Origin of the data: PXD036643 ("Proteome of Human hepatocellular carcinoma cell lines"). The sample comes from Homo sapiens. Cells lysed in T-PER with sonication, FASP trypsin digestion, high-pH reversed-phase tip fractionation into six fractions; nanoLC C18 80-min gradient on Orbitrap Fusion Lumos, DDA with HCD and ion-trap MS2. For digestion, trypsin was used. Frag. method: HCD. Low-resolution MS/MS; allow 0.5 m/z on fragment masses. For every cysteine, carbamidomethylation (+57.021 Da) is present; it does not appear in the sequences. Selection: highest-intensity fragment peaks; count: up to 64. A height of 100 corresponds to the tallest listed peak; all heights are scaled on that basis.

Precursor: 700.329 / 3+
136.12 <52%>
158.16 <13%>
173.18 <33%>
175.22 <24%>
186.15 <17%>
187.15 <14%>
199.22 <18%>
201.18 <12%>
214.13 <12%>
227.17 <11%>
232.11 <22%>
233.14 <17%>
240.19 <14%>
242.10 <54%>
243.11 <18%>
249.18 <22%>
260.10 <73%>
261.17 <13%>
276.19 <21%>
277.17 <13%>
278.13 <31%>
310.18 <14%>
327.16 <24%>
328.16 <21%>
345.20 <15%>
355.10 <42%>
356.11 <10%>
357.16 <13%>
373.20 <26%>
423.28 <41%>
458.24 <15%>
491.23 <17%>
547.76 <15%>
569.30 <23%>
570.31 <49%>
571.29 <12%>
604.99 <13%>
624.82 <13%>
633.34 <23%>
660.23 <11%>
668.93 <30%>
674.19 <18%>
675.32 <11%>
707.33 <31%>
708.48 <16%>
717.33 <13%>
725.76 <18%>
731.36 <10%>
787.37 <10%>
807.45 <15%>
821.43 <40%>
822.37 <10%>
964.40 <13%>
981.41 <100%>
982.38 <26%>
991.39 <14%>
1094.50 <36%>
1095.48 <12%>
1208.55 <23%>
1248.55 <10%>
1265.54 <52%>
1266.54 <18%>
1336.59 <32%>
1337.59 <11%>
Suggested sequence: DGSLLYNAGNICNHFFTR
Est. probability: 99%
Close rivals: none close
Mods: only the fixed ones
Elemental formula: C92H135N27O28S
Monoisotopic mass: 2097.9691 Da
Intensity explained: 72%
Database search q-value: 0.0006
Protein: UDP-N-acetylhexosamine pyrophosphorylase-like protein 1 (UAP1L1, Q3KQV9)
Protein's organism: Homo sapiens
Residues the ladder does not order: D1-G2
Fragment matches: 136.12 (immonium Y) | 173.18 (b2) | 175.22 (y1) | 232.11 (a3) | 242.10 (b3-H2O) | 260.10 (b3) | 276.19 (y2) | 345.20 (a4) | 355.10 (b4-H2O) | 356.11 (b4-H2O iso1) | 373.20 (b4) | 423.28 (y3) | 458.24 (a5) | 491.23 (y7++) | 547.76 (y8++) | 570.31 (y4) | 571.29 (y4 iso1) | 604.99 (y9++) | 633.34 (y10++) | 668.93 (y11++) | 707.33 (y5) | 708.48 (y5 iso1) | 725.76 (y12++) | 807.45 (y13++) | 821.43 (y6) | 822.37 (y6 iso1) | 964.40 (y7-NH3 or y16++) | 981.41 (y7) | 982.38 (y7 iso1) | 1094.50 (y8) | 1095.48 (y8 iso1) | 1208.55 (y9) | 1248.55 (y10-NH3) | 1265.54 (y10) | 1266.54 (y10 iso1) | 1336.59 (y11) | 1337.59 (y11 iso1)